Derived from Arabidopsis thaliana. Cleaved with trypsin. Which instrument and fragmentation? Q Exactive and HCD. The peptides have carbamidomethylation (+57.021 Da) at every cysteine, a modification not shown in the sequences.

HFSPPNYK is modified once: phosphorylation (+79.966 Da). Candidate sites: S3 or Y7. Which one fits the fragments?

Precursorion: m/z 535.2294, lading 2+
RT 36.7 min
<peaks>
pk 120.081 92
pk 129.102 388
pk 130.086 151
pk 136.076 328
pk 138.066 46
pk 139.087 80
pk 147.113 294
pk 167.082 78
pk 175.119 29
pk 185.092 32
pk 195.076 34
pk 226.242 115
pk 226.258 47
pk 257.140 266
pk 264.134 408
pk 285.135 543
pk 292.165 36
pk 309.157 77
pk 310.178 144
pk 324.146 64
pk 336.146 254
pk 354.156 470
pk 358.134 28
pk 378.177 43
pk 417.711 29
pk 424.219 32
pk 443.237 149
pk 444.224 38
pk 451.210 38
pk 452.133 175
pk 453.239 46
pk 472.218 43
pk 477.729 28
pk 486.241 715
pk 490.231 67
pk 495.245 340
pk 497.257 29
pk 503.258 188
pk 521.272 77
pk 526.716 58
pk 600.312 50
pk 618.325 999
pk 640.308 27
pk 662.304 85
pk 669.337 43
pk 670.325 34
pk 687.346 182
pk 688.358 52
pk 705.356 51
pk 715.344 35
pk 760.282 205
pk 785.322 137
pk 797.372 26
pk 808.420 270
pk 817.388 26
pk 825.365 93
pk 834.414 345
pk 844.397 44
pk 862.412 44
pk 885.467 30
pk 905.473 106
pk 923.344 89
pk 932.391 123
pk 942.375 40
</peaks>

On the basis of b3 at 452.133, y5 at 618.325 and b6 at 760.282, the site that fits is S3, not Y7. The modification is located at S3, i.e. HFS[Phospho]PPNYK.

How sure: almost certain
Annotation:
- 120.081: immonium F
- 129.102: y1-H2O
- 130.086: y1-NH3
- 136.076: immonium Y
- 147.113: y1
- 257.140: a2
- 285.135: b2
- 292.165: y2-H2O
- 309.157: int(PPN)
- 310.178: y2
- 354.156: b3-H3PO4
- 417.711: y7-H3PO4^2+
- 424.219: y3
- 451.210: b4-H3PO4
- 452.133: b3
- 472.218: int(PPNY)
- 486.241: parent-H3PO4^2+
- 503.258: y4-H2O
- 521.272: y4
- 526.716: parent-NH3^2+
- 618.325: y5
- 662.304: b6-H3PO4
- 687.346: y6-H3PO4
- 760.282: b6
- 785.322: y6
- 825.365: b7-H3PO4
- 834.414: y7-H3PO4
- 923.344: b7
- 932.391: y7